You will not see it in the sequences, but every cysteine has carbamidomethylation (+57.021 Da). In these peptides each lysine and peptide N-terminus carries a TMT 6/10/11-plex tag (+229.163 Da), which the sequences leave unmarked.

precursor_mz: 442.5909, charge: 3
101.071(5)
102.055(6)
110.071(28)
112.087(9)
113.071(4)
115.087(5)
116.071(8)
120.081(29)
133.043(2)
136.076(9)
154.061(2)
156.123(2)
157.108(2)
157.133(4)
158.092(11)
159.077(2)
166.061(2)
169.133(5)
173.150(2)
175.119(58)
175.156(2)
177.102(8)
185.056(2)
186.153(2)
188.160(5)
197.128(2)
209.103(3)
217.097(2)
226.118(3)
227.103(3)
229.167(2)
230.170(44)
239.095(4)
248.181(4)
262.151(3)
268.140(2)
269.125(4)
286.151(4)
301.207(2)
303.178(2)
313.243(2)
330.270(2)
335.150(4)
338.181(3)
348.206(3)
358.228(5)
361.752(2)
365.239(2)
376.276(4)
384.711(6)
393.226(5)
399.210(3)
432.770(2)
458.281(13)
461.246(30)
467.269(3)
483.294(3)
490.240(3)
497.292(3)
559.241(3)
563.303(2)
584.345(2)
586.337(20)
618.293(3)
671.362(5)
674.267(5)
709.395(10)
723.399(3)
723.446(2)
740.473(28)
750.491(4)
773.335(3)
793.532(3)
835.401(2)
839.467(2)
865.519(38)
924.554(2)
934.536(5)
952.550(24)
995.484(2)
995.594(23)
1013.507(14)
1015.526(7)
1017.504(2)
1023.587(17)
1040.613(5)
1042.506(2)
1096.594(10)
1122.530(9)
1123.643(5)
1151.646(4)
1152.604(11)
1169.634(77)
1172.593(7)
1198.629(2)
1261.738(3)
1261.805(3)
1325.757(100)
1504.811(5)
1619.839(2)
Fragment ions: {"101.071": "immonium Q", "112.087": "immonium R-NH3", "136.076": "immonium Y", "157.108": "y(1)-H2O", "158.092": "y(1)-NH3", "175.119": "y(1)", "230.170": "tag ion", "286.151": "y(2)-NH3", "303.178": "y(2)", "365.239": "a(1)", "461.246": "y(4)", "467.269": "y(6)^2+", "559.241": "y(5)-NH3", "750.491": "b(2)", "865.519": "b(3)", "924.554": "a(4)", "934.536": "b(4)-H2O", "952.550": "b(4)", "995.594": "a(5)", "1023.587": "b(5)", "1123.643": "a(6)", "1151.646": "b(6)", "1325.757": "prec"}
Sequence: YKDSAQR
P(correct): 99%
Lower-ranked matches: none found
Chemical formula: C52[13C]8H98N14[15N]2O17
Calculated mass: 1324.7505 Da
Intensity explained: 46%
Cleavages seen: 6 of 6
Measured neutral mass: 1324.751 Da
Order not shown by the fragments: none

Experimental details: Derived from Homo sapiens. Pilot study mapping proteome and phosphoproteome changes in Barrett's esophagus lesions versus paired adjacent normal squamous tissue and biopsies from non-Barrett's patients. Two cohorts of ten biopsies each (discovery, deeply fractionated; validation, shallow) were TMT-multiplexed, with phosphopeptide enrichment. Experimental condition: material: esophageal biopsy; multiplexed: Barrett's esophagus, paired adjacent normal and non-Barrett's control biopsies. The proteins underwent trypsin digestion. What were the spectra measured on? Q Exactive HF-X. Where isotope peaks gave a fragment's charge, it was converted to its singly charged m/z.